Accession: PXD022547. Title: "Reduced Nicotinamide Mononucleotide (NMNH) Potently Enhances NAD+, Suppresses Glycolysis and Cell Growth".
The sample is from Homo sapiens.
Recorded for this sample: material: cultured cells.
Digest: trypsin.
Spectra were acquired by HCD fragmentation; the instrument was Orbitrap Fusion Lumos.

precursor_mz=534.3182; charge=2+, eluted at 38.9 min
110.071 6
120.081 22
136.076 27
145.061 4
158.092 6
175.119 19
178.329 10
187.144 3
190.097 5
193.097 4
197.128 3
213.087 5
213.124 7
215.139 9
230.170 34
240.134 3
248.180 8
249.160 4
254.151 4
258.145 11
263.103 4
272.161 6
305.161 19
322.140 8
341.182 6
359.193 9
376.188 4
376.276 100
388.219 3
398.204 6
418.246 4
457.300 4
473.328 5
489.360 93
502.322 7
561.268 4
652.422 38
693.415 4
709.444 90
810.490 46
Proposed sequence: SGLTGYIK(+229.16)
Estimated confidence: 0.99
Mods: a TMT 6/10/11-plex tag on K8
Molecular formula: C46[13C]4H83N10[15N]O14
Calculated monoisotopic mass: 1066.6226 Da
Mass error: -0.7 ppm
Cleavages seen: 6 of 7
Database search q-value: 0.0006
Organism: Homo sapiens
Fragment matches:
mz,ion
376.276,y1
489.360,y2
709.444,y4
810.490,y5
652.422,y3
230.170,tag ion
136.076,imm(Y)
258.145,b3
359.193,b4
215.139,internal-LT
322.140,internal-TGY
341.182,b4-H2O
272.161,internal-GLT
398.204,b5-H2O
254.151,internal-GLT-H2O
145.061,b2
561.268,b6-H2O
197.128,internal-LT-H2O
240.134,b3-H2O
187.144,internal-LT-CO